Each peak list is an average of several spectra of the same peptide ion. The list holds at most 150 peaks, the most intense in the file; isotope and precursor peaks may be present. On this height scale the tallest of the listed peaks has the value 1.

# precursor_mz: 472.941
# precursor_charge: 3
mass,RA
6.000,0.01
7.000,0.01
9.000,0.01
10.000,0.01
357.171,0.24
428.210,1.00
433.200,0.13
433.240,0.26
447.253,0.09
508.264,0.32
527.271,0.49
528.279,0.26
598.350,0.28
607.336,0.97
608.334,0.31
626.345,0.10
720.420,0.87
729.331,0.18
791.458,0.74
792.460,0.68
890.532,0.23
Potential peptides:
#1 VQEAVVAIVDFVK: 99%
Modifications: none
Chemical formula: C66H109N15O19
Explained intensity: 91%
Backbone bonds with an ion: 7 of 12
Assignments: 428.210: b4 | 607.336: y5 | 720.420: y6 | 791.458: y7 | 792.460: y7 isotope | 527.271: b5 | 508.264: y4 | 608.334: y5 isotope | 598.350: a6 | 528.279: b5 isotope | 357.171: b3 | 890.532: y8 | 626.345: b6

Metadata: Species: Zea mays. Fragmentation = CID.